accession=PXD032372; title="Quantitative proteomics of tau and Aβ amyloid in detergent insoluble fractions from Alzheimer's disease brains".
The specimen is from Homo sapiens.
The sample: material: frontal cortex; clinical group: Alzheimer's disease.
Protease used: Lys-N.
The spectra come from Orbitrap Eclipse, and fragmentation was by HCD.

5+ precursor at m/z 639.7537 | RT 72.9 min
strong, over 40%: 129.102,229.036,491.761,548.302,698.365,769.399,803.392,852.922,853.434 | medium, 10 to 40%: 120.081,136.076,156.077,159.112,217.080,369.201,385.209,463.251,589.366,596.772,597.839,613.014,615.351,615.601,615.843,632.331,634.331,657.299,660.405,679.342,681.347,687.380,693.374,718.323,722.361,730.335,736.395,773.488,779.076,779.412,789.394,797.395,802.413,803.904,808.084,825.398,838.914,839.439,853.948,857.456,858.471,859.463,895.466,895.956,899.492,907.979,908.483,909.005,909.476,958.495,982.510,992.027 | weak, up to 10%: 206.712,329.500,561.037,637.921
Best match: KVLTFALSEEVRPQDTVSVIGGVAGGSKHGR (prob. 90%)
Modifications: none | Precursor mass error: +3.6 ppm | Matched intensity: 45% | Cleavages seen: 14 of 30 | Protein: Puromycin-sensitive aminopeptidase (NPEPPS, P55786) | Protein positions: 794-824 | Organism: Homo sapiens | Observed mass: 3193.732 Da | Order taken from the database: K1-F5, E9-R12, P13-D15, V17-S18, G22-V23, G25-K28, H29-R31
Fragment matches: immonium F = 120.081 | int SE = 217.080 | y3 = 369.201 | y8^2+ = 385.209 | y10^2+ = 463.251 | y11^2+ = 491.761 | y12^2+ = 548.302 | b5 = 589.366 | y13^2+ = 597.839 | b6 = 660.405 | y7-NH3 = 681.347 | b12^2+ = 687.380 | y7 = 698.365 | y8 = 769.399 | b7 = 773.488 | y23^3+ = 779.076 | y23^3+ 13C = 779.412 | y24^3+ = 808.084 | y18-H2O^2+ = 853.948 | b15^2+ = 857.456 | b16^2+ = 907.979 | y10-NH3 = 908.483 | y11 = 982.510 | b18-H2O^2+ = 992.027